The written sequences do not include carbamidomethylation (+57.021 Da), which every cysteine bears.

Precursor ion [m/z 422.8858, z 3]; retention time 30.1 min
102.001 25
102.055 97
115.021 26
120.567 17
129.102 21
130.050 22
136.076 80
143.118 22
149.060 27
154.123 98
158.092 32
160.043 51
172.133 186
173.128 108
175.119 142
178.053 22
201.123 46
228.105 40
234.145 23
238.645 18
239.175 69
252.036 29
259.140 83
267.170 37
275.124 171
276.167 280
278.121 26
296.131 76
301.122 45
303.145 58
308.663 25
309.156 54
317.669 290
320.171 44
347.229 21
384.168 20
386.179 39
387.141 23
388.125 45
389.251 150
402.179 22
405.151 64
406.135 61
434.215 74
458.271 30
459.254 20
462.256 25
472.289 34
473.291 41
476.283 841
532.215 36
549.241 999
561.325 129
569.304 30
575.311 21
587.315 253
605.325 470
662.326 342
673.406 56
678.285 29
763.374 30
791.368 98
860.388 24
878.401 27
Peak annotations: [(175.119, "y1 +R"), (276.167, "y2 +T"), (389.251, "y3 +L"), (476.283, "y4 +S"), (238.645, "y4++"), (605.325, "y5 +E"), (320.171, "b2 +YR"), (434.215, "b3 +N"), (549.241, "b4 +D"), (275.124, "b4++"), (662.326, "b5 +L"), (791.368, "b6 +E"), (878.401, "b7 +S"), (158.092, "y1-NH3"), (259.140, "y2-NH3"), (458.271, "y4-H2O"), (459.254, "y4-NH3"), (587.315, "y5-H2O"), (303.145, "b2-NH3"), (532.215, "b4-NH3"), (860.388, "b7-H2O"), (763.374, "a6"), (173.128, "internal SL-CO"), (201.123, "internal SL"), (386.179, "internal RND"), (102.055, "imm. E"), (136.076, "imm. Y")]
Possible peptides:
#1 YRNDLESLTR (confidence 99%)
Error: -0.7 ppm; Bonds covered: 8 of 9; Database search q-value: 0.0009; Protein match: Mitotic chromosome and X-chromosome-associated protein mix-1 (mix-1, Q09591); Protein positions: 375-384; Neutral mass: 1265.636 Da; Residues the ladder does not order: Y1-R2

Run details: Sampled organism(s): Caenorhabditis elegans. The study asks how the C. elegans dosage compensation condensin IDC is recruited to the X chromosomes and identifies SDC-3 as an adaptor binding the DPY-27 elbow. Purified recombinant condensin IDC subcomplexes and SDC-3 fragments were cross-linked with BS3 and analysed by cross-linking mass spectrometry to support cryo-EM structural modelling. Experimental condition: treatment: BS3 cross-linking; dose: 0.5 mM BS3; extract: in-gel trypsin digest of cross-linked bands. Cleavage enzyme: trypsin. The spectra were recorded on Orbitrap Ascend.